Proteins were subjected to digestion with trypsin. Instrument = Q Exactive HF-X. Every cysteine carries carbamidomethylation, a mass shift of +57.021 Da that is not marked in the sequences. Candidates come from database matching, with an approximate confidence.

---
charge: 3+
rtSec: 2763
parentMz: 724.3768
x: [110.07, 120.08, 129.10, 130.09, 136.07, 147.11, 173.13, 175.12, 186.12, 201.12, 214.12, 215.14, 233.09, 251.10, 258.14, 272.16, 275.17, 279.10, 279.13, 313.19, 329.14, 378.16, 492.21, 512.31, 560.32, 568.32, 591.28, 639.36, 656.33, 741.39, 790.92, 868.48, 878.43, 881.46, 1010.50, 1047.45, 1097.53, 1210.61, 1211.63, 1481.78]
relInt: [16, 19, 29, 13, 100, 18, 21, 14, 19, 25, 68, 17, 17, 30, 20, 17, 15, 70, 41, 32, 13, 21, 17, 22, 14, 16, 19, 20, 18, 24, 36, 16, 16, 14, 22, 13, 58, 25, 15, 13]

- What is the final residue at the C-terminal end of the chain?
  Lysine, written K.

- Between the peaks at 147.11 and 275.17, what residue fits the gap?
  The gap is 128.06, which matches glutamine (Q), residue mass 128.06.

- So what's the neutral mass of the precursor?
  2170.109 Da; that is (m/z − 1.00728) times 3.

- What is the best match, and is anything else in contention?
  YDVNVVGLTLSENQAGHVQK
Estimated probability: 99%

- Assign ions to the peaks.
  {"147.11": "y1", "275.17": "y2", "568.32": "y5", "639.36": "y6", "881.46": "y8", "1010.50": "y9", "1097.53": "y10", "1210.61": "y11", "656.33": "y12(2+)", "1481.78": "y14", "741.39": "y14(2+)", "790.92": "y15(2+)", "279.10": "b2", "378.16": "b3", "492.21": "b4", "591.28": "b5", "129.10": "y1-H2O", "130.09": "y1-NH3", "258.14": "y2-NH3", "251.10": "a2", "173.13": "int LS-CO", "186.12": "int VN-CO", "201.12": "int LS", "214.12": "int VN", "215.14": "int LT", "272.16": "int GLT", "313.19": "int VNV", "329.14": "int DVN", "110.07": "Imm-H", "136.07": "Imm-Y"}